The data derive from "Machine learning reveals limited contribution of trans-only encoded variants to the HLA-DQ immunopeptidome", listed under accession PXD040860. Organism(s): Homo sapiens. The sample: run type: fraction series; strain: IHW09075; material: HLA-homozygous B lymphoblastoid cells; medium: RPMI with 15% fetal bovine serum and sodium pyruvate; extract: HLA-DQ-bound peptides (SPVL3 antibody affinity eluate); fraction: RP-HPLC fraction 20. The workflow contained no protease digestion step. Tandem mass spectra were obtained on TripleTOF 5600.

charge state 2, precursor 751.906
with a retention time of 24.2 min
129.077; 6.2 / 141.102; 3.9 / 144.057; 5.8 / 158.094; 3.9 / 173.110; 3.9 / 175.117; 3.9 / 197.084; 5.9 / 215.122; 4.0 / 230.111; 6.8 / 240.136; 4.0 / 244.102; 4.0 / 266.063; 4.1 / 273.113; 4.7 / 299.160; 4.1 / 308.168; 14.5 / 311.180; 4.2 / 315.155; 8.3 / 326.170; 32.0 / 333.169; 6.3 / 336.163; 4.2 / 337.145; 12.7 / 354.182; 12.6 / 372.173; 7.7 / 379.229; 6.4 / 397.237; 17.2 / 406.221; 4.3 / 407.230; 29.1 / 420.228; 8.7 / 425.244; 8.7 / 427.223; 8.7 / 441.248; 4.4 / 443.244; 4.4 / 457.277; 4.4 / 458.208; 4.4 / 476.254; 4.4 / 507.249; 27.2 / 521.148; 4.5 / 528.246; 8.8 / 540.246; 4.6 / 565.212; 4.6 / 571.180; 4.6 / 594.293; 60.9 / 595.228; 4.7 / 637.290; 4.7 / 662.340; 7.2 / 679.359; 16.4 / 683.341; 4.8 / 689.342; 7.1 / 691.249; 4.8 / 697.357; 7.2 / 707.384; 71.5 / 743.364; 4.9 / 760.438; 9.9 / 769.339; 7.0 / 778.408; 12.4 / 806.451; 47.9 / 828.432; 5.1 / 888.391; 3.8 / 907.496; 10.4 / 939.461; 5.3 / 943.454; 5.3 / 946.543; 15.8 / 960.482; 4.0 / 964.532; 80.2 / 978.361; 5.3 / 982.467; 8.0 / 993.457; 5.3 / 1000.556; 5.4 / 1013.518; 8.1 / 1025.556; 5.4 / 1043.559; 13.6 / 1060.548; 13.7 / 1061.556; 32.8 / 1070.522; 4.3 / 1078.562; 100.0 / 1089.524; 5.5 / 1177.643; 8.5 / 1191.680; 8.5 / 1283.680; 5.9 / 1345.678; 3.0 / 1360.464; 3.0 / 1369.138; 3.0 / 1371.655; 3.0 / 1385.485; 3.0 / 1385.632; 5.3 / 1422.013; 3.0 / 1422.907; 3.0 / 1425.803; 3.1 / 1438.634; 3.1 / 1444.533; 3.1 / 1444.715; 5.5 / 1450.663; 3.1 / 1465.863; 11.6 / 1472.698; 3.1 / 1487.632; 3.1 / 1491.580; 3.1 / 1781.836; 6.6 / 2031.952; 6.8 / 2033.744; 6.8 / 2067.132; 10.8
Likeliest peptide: [Gln->pyro-Glu]-QITVNGTVLSSSGTR - very high, 99%
Elemental formula: C62H107N19O24
Theoretical neutral mass: 1501.7736 Da
Explained intensity: 60%
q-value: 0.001
Protein: Galectin-9 (LGALS9, O00182)
Location: 30-44
Order not fixed by the main ion series: Q1-T3, S12-T14
Ion assignments: y1-NH3+ (158.094), y1+ (175.117), b3-H2O+ (308.168), b3+ (326.170), y7++ (354.182), b4-H2O+ (407.230), y4+ (420.228), b4+ (425.244), y5+ (507.249), y6+ (594.293), b7-H2O+ (679.359), y7-H2O+ (689.342), b7+ (697.357), y7+ (707.384), p-NH3++ (743.364), b8-H2O+ (778.408), y8+ (806.451), y9+ (907.496), y10-H2O+ (946.543), y10+ (964.532), y11-H2O+ (1060.548), y11-NH3+ (1061.556), y11+ (1078.562), y12+ (1177.643)